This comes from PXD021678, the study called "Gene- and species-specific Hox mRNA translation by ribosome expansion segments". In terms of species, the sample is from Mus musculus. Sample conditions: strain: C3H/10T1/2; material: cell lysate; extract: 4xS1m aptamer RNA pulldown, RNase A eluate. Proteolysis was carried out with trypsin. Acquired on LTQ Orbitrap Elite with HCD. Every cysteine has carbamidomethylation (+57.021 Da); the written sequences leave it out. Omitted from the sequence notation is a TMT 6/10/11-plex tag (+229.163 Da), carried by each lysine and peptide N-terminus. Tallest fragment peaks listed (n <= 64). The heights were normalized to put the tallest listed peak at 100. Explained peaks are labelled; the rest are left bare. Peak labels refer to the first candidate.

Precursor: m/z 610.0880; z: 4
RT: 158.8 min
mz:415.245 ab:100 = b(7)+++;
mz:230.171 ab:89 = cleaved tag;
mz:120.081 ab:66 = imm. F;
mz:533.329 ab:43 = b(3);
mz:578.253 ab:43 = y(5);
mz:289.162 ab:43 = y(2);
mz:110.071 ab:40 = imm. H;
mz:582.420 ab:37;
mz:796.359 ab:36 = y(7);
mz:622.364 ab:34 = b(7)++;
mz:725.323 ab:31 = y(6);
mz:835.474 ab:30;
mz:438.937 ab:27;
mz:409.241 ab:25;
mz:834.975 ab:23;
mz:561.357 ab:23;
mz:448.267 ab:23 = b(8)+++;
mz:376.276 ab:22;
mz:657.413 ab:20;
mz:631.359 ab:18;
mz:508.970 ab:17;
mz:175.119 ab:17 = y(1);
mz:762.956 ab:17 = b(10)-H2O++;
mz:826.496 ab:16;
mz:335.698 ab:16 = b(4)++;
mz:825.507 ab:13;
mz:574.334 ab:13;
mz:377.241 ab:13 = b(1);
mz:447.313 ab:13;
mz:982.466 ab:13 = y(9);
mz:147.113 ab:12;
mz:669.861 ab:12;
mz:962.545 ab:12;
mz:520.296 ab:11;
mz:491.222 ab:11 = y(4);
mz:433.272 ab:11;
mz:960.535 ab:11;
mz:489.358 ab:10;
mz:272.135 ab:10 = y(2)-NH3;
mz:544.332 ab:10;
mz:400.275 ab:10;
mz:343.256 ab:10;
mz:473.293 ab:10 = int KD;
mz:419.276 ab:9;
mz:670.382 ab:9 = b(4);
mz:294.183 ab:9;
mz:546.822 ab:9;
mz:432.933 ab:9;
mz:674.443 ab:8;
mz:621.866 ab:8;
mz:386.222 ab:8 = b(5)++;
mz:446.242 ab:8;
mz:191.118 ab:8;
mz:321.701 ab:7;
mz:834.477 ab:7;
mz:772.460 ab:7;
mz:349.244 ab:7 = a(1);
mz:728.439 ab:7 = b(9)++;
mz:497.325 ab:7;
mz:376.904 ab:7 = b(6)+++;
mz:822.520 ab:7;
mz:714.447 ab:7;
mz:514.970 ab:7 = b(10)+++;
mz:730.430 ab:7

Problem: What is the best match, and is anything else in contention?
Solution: FVGHTKDVLSVAFSSDNR (firm, 99%)